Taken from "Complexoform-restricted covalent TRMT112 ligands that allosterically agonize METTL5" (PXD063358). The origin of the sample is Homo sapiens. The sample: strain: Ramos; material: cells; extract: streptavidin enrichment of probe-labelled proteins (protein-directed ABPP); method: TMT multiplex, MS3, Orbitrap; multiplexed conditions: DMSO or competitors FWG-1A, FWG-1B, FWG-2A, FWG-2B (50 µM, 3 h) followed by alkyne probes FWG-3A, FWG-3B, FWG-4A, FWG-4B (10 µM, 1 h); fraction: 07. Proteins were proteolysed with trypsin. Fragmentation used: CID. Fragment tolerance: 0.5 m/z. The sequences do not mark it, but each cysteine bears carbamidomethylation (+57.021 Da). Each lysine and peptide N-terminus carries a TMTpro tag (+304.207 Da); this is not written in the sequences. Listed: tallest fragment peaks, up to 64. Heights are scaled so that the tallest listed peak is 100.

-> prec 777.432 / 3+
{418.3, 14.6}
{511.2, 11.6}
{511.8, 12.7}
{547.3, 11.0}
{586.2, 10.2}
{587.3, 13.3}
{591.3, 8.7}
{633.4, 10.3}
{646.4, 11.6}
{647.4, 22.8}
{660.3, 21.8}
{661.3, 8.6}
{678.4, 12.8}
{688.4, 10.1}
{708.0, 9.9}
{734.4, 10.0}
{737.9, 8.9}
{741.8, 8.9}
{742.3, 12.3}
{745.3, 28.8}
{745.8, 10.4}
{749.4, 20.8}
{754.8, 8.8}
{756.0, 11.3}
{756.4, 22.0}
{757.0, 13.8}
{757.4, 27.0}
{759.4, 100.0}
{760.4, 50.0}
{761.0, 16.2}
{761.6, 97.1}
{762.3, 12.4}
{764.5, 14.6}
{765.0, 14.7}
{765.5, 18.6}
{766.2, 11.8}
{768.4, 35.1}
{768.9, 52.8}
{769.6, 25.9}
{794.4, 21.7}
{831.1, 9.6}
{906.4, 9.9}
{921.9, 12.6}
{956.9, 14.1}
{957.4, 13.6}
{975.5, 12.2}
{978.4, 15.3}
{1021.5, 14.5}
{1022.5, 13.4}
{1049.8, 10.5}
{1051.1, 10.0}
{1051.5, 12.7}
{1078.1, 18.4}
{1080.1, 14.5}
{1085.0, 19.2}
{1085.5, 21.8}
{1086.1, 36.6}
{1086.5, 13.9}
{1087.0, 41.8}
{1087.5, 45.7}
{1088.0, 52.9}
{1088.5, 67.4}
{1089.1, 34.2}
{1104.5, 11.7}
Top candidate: ITCDKESEGTLLLSR
How sure: 0.99
Modifications: only the fixed ones
Chemical formula: C87[13C]14H174N22[15N]4O33S
Monoisotopic mass: 2329.2808 Da
Share of listed intensity explained: 22%
Source protein: Tudor and KH domain-containing protein (TDRKH, Q9Y2W6)
Organism: Homo sapiens
Observed mass: 2329.274 Da
Order taken from the database: C3-D4, S7-E8, G9-L12, L13-R15
Peak labels:
mz,ion
759.4,y7
975.5,y9 +SE
1104.5,y10 +E
768.9,y11²⁺ +K
906.4,y13²⁺ +CD
418.3,b1 +I
794.4,b4 +TCD
678.4,b6²⁺ +KE
978.4,b12²⁺
760.4,y7 13C